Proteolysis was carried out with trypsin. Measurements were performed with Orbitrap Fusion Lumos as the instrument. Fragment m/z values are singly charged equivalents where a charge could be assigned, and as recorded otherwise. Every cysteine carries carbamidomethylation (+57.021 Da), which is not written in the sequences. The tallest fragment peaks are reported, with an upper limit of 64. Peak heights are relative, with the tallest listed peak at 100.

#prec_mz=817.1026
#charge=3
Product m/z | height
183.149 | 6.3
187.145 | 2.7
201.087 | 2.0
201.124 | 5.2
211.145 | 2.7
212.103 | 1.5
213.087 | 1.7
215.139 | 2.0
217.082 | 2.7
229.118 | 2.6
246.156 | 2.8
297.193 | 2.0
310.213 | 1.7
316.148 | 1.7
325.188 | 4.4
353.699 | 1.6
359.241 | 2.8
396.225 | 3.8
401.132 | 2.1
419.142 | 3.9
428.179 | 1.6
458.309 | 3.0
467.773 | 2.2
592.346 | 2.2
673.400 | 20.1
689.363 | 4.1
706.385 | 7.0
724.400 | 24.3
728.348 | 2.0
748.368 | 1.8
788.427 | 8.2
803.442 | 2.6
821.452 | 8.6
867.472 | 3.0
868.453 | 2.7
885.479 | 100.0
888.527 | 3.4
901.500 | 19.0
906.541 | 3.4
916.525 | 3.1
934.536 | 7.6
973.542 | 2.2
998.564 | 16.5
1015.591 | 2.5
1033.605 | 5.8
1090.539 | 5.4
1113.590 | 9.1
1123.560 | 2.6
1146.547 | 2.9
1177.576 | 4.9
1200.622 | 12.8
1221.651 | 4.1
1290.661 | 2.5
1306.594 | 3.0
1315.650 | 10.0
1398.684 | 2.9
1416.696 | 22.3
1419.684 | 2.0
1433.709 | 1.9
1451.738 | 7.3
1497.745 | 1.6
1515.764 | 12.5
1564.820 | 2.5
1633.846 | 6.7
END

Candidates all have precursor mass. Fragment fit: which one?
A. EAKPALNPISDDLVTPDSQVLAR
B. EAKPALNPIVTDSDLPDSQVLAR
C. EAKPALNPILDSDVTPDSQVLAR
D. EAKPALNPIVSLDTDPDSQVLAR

The peptide is EAKPALNPIVTDSDLPDSQVLAR (B). Matching the b and y ions to the spectrum gives 13 for A, 20 for B, 14 for C and 15 for D.

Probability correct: 99%
Matched peaks:
y8: 885.479
b7: 724.400
y13: 1416.696
y6: 673.400
y9: 998.564
y11: 1200.622
y14: 1515.764
y12: 1315.650
y10: 1113.590
b8: 821.452
y7: 788.427
b9: 934.536
b14: 1451.738
b7-H2O: 706.385
PI-CO internal: 183.149
b10: 1033.605
VT internal: 201.124
LNP internal: 325.188
TDSD internal: 419.142
PALN internal: 396.225
a9: 906.541
b9-H2O: 916.525
y4: 458.309
y8-H2O: 867.472
y13-H2O: 1398.684
y3: 359.241
y2: 246.156
PI internal: 211.145
y8-NH3: 868.453
TD internal: 217.082
DL internal: 229.118
b8-H2O: 803.442
b10-H2O: 1015.591
b15: 1564.820
b6-H2O: 592.346
b9++: 467.773
AKP internal: 297.193
b2: 201.087
PD internal: 213.087
PIV internal: 310.213
PDSQ internal: 428.179
y14-H2O: 1497.745
b7-H2O++: 353.699
NP internal: 212.103